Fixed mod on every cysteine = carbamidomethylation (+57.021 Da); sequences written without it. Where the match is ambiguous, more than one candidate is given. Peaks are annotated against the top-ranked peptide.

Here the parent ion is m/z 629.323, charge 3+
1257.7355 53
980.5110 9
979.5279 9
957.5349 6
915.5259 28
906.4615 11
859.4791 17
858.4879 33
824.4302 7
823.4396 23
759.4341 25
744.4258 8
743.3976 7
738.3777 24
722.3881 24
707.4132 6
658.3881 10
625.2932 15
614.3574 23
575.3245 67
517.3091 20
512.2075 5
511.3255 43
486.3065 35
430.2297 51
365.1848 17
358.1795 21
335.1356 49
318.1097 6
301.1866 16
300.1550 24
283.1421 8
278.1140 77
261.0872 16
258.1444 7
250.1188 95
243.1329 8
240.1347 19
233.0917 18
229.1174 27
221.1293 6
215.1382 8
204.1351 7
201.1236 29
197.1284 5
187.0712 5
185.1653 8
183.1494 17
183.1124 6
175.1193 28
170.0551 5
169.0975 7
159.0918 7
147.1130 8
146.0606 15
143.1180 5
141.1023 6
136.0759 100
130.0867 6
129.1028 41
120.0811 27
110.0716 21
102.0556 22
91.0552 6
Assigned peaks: {"102.0556": "imm(E)", "110.0716": "imm(H)", "136.0759": "imm(Y)", "175.1193": "y1", "300.1550": "int EGL", "486.3065": "y4", "512.2075": "b5", "614.3574": "y5", "625.2932": "b6", "738.3777": "b7", "743.3976": "y6", "906.4615": "y7", "980.5110": "b9"}
Assignment: TSHEGLLLEYEQPLTR
Confidence: 90%
Mods: none
Calculated mass: 1884.9581 Da
Matched intensity: 24%
Cleavages seen: 8 of 15
Termini: one end was not made by the enzyme

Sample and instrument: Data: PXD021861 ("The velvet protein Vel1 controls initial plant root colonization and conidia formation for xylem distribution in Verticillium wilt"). The sample is from Verticillium dahliae JR2. The sample: strain: JR2; material: mycelium; medium: potato dextrose medium; time: 72 h growth; extract: GFP-Trap affinity pull-down. Digestion enzyme: trypsin. Instrument = Q Exactive HF. Charge deconvolution was applied to those fragments whose charge was readable.